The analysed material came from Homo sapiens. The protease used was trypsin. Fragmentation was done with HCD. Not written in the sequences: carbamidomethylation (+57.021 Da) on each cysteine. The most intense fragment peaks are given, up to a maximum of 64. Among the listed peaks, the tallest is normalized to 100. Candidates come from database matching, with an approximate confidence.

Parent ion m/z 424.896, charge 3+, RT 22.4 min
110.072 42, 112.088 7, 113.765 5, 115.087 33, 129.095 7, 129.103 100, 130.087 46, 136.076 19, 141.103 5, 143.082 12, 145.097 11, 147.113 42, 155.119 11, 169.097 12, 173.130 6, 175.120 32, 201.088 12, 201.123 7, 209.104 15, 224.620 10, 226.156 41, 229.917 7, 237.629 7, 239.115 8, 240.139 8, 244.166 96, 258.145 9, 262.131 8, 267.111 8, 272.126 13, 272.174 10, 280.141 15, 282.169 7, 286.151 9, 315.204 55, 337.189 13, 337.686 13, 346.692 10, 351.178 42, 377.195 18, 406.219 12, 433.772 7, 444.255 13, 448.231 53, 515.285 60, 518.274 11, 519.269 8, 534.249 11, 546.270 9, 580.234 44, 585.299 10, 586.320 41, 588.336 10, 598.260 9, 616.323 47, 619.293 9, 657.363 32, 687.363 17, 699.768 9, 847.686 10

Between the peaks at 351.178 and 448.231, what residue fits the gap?
The observed gap, 97.053, agrees with the residue mass of proline (P), 97.053.

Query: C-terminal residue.
Lysine (K).

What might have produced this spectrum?
AAHAPPAAAAEAPK 99%

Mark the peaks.
m/z 147.113: y1
m/z 244.166: y2
m/z 315.204: y3
m/z 515.285: y5
m/z 258.145: y5++
m/z 586.320: y6
m/z 657.363: y7
m/z 143.082: b2
m/z 280.141: b3
m/z 351.178: b4
m/z 448.231: b5
m/z 224.620: b5++
m/z 616.323: b7
m/z 687.363: b8
m/z 129.103: y1-H2O
m/z 130.087: y1-NH3
m/z 226.156: y2-H2O
m/z 262.131: b3-H2O
m/z 406.219: b10-H2O++
m/z 115.087: a2
m/z 141.103: internal-AP-CO
m/z 169.097: internal-AP
m/z 201.088: internal-AE
m/z 209.104: internal-AH
m/z 272.126: internal-AAE
m/z 337.189: internal-APPA
m/z 377.195: internal-AHAP
m/z 110.072: imm. H

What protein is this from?
Zinc finger protein 865 (ZNF865, P0CJ78), residues 461 to 474.

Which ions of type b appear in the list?
b2, b3, b4, b5, b7 and b8.

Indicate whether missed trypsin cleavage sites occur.
Count: 0.

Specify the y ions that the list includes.
y1, y2, y3, y5, y6 and y7.